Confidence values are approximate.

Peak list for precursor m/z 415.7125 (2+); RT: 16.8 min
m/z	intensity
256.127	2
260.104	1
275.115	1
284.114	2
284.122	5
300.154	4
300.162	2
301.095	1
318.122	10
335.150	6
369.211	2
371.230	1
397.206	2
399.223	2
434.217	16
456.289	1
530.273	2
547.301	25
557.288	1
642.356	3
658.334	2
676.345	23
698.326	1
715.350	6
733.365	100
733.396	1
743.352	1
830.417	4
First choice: PGEIVC(cam)R, probability 0.99
Molecular formula: C34H59N11O11S
Theoretical neutral mass: 829.4116 Da
Explained intensity: 93%
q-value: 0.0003
Protein match: TonB-dependent outer membrane receptor ChvT (chvT, A0A0H3CCA6)
Position in protein: 554-560
Taxon: Caulobacter vibrioides
Stretches of unproven order: C6-R7
Assigned peaks: y2 335.150, y3 434.217, y4 547.301, y5 676.345, y6 733.365, b3 284.122, b4 397.206, y2-NH3 318.122, y4-NH3 530.273, y5-H2O 658.334, y6-H2O 715.350, a3 256.127, a4 369.211, precursor 830.417, int. VC(cam) 260.104, int. GEI 300.154, int. GEIV 399.223

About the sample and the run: Sample source (organism): Caulobacter vibrioides NA1000. Experimental condition: strain: NA1000; material: whole cells. Proteins were subjected to digestion with trypsin. The measurements were made on timsTOF Pro.